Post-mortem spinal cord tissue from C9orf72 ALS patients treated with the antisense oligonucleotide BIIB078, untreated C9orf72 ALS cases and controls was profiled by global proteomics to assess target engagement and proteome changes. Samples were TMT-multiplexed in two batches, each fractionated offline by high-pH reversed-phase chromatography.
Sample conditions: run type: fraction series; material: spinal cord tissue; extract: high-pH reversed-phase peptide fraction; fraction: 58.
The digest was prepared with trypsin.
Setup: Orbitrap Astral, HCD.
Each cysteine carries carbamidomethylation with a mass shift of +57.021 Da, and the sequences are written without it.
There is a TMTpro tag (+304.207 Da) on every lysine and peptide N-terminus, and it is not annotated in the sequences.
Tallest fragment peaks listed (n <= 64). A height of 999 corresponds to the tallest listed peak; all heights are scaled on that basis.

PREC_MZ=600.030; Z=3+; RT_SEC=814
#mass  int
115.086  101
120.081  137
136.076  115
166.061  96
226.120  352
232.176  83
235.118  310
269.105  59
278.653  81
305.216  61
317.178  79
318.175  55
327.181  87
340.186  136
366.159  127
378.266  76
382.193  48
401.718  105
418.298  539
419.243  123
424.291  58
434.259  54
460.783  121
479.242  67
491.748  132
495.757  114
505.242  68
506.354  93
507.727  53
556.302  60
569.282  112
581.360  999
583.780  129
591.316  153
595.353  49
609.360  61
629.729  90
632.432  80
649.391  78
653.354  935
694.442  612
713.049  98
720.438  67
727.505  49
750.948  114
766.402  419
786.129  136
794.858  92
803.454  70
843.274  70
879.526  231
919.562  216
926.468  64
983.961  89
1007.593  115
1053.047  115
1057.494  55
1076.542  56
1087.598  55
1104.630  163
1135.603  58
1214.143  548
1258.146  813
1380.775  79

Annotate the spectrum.
136.076 is imm(Y); 226.120 is int(PQ); 235.118 is int(PH); 269.105 is int(HM); 278.653 is y4^2+; 305.216 is cleaved tag; 327.181 is y5^2+; 366.159 is int(PHM); 382.193 is int(HML); 418.298 is b1; 419.243 is y3; 479.242 is int(IPHM); 556.302 is y4; 581.360 is b2; 609.360 is y10^2+; 653.354 is y5; 694.442 is b3; 879.526 is y7; 919.562 is b5; 1007.593 is y8; 1087.598 is y9-NH3; 1104.630 is y9; 1380.775 is y11

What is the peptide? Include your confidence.
LYLPQLIPHMLR, 99%

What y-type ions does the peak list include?
y3, y4, y5, y7, y8, y9, y10 and y11.

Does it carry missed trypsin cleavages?
Count: 0.

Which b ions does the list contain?
b1, b2, b3 and b5.